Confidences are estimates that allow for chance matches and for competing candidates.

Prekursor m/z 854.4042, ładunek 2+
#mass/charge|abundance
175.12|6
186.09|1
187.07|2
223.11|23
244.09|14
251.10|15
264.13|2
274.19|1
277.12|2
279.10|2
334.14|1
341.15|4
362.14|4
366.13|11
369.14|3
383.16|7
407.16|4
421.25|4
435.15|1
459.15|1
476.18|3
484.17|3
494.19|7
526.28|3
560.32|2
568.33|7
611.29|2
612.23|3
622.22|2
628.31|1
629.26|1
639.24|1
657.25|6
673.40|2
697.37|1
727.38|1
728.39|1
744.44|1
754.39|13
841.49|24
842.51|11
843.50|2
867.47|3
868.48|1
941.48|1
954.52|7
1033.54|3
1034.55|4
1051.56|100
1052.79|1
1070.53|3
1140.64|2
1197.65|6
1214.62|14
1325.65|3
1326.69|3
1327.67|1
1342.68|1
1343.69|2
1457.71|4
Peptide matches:
- SYDQYPSIGEFFVR (99%)
Chemical formula: C80H110N18O24
Theoretical neutral mass: 1706.7940 Da
Residues whose order the peaks leave open: S1-Y2, P6-S7
Ion assignments: y1 175.12, y2 274.19, y3 421.25, y4 568.33, y5 697.37, y6 754.39, y7 867.47, y9 1051.56, y9++ 526.28, y10 1214.62, y11 1342.68, y12 1457.71, b2 251.10, b3 366.13, b4 494.19, b5 657.25, y9-H2O 1033.54, y9-NH3 1034.55, y11-NH3 1325.65, b4-H2O 476.18, b5-H2O 639.24, a2 223.11, a5 629.26, int(GE) 187.07, int(DQ) 244.09, int(EF) 277.12, int(YD) 279.10, int(GEF) 334.14, int(YDQ) 407.16

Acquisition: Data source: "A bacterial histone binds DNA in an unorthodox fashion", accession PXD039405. The enzyme used for digestion was trypsin. The experiment used HCD for fragmentation.